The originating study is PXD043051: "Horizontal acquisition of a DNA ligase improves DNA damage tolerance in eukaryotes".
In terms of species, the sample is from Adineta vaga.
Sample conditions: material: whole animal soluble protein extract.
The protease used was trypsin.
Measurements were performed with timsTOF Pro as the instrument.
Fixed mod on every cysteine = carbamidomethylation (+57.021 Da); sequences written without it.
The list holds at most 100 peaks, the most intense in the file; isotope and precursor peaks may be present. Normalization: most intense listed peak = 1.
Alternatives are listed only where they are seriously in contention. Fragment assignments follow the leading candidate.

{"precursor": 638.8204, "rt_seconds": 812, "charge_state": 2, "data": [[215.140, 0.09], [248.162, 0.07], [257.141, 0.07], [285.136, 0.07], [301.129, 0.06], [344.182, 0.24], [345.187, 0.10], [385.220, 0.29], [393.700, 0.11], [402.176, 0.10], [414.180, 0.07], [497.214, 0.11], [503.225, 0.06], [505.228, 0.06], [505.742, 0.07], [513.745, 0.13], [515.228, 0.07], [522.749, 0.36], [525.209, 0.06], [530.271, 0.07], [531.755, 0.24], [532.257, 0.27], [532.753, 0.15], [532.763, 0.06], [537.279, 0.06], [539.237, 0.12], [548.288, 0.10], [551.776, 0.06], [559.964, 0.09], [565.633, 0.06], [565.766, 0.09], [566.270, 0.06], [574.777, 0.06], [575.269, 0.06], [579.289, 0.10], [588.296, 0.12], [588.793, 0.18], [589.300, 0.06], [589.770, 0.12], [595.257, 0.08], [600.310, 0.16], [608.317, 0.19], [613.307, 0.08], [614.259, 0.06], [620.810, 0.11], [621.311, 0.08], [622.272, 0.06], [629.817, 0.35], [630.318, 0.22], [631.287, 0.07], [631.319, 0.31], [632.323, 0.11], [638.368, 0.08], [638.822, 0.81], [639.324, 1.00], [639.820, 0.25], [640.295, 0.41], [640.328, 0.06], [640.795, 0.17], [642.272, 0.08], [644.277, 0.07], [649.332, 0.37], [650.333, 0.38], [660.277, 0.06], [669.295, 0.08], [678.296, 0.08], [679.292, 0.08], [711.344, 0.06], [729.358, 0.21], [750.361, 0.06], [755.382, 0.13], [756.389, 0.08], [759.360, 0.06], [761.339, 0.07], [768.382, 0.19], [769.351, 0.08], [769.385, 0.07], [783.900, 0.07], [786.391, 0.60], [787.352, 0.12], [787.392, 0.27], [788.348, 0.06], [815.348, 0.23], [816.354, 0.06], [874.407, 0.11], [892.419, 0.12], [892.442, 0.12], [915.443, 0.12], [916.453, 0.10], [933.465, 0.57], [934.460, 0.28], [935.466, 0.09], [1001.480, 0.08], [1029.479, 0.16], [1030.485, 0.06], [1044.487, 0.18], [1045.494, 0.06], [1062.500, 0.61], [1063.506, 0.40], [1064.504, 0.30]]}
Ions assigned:
y2 +TK: 248.162
y3 +H: 385.220
y4 +Y: 548.288
y5 +T: 649.332
y6 +H: 786.391
y6^2: 393.700
y7 +F: 933.465
y8 +E: 1062.500
y8^2: 531.755
y9^2 +I: 588.296
b2 +TI: 215.140
b3 +E: 344.182
b6 +FHT: 729.358
b7 +Y: 892.419
b8 +H: 1029.479
b9^2 +T: 565.766
y4-H2O: 530.271
y5-H2O: 631.319
y6-H2O: 768.382
y7-H2O: 915.443
y8-H2O: 1044.487
y8-H2O^2: 522.749
y9-H2O^2: 579.289
b6-H2O: 711.344
b7-H2O: 874.407
a8: 1001.480
precursor-H2O^2: 629.817
precursor^2: 638.822
int. FH-CO: 257.141
int. FH: 285.136
int. YH: 301.129
int. HTY: 402.176
int. EFH: 414.180
int. TYHT: 503.225
int. EFHT: 515.228
int. HTYH: 539.237
b3 isotope: 345.187
y8^2 isotope: 532.257
y8^2 2nd isotope: 532.763
b9^2 isotope: 566.270
precursor-H2O^2 isotope: 630.318
y5-H2O isotope: 632.323
precursor^2 isotope: 639.324
precursor^2 2nd isotope: 639.820
y6-H2O isotope: 769.385
y6 isotope: 787.392
y7-H2O isotope: 916.453
y7 isotope: 934.460
y7 2nd isotope: 935.466
b8 isotope: 1030.485
y8-H2O isotope: 1045.494
y8 isotope: 1063.506
y8 2nd isotope: 1064.504
Proposed peptide: TIEFHTYHTK (confidence 99%)
PTMs: none | Calculated monoisotopic mass: 1275.6248 Da | Precursor mass error: +1.1 ppm | Observed mass: 1275.626 Da | Order taken from the database: none